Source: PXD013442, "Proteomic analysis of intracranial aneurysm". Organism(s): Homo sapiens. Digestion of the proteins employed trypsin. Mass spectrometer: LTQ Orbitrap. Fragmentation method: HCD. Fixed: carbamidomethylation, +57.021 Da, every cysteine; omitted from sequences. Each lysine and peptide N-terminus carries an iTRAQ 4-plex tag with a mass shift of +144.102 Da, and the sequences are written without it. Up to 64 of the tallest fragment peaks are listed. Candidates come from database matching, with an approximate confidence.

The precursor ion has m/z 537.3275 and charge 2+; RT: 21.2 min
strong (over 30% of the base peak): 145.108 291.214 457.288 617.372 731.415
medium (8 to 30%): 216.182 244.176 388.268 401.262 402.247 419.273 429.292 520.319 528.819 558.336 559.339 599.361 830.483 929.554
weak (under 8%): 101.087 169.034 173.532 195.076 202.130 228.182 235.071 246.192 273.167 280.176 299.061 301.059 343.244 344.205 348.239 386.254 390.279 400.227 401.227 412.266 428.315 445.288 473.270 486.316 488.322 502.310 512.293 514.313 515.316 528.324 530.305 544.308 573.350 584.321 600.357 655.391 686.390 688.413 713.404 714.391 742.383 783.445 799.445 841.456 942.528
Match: VVNPTQK (0.90)
Calculated mass: 1072.6484 Da
Mass error: -7.4 ppm
Backbone bonds with an ion: 6 of 6
Measured neutral mass: 1072.640 Da
Order not shown by the fragments: none
Peak identities: y4 at 617.372, b3 at 457.288, y5 at 731.415, y1 at 291.214, tag ion at 145.108, y2-17 at 402.247, y6 at 830.483, y3 at 520.319, b1 at 244.176, y2-18 at 401.262, y4-18 at 599.361, y2 at 419.273, a3 at 429.292, a1 at 216.182, precursor-17^2 at 528.819, precursor-18^2 at 528.324, y5-17 at 714.391, b2 at 343.244, y3-18 at 502.310, y5-18 at 713.404, b6 at 783.445, b5 at 655.391